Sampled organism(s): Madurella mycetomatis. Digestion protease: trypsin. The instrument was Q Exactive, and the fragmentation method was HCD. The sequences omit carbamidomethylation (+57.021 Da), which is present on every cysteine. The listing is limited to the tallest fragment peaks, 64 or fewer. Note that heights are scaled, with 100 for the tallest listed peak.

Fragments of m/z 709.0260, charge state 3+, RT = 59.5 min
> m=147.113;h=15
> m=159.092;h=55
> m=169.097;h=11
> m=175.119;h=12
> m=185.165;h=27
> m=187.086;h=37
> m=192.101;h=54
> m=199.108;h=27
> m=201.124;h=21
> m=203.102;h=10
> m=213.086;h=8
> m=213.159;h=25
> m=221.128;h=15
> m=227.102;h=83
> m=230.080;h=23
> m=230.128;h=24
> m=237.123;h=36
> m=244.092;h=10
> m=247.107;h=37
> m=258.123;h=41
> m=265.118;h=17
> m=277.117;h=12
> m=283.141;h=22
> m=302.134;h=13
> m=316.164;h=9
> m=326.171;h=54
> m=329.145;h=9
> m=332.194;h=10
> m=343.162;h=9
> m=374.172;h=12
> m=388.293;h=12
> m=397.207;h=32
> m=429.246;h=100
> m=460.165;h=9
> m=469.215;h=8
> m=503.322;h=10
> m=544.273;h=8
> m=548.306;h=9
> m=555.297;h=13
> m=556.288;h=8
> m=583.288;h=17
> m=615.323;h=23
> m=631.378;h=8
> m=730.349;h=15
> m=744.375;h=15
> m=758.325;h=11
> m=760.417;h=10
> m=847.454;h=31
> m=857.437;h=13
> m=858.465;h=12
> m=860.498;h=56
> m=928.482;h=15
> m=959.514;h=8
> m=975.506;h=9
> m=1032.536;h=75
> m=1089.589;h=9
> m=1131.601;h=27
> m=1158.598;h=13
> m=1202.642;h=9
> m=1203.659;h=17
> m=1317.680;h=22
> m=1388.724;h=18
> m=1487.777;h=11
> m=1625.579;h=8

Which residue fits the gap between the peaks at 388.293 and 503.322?
With a residue mass of 115.027, aspartate (D) matches the gap of 115.029.

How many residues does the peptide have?
Length: 18 residues.

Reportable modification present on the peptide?
No modifications to list.

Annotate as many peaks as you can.
* 147.11 = y1 +K
* 388.29 = y3 +LK
* 503.32 = y4 +D
* 631.38 = y5 +Q
* 760.42 = y6 +E
* 847.45 = y7 +S
* 975.51 = y8 +Q
* 1032.54 = y9 +G
* 1131.60 = y10 +V
* 1317.68 = y11 +W
* 1388.72 = y12 +A
* 1487.78 = y13 +V
* 857.44 = y15²⁺ +PE
* 265.12 = b2 +YT
* 247.11 = b2-H2O
* 237.12 = a2
* 326.17 = int(PEV)
* 374.17 = int(FPE)
* 397.21 = int(PEVA)
* 460.17 = int(SEQD)
* 583.29 = int(PEVAW)
* 159.09 = imm W

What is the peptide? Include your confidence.
YTFPEVAWVGQSEQDLKK
Est. probability: 99%

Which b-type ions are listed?
b2.

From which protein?
Dihydrolipoyl dehydrogenase (MMYC01_204952, A0A175W4E2), residues 383 to 400.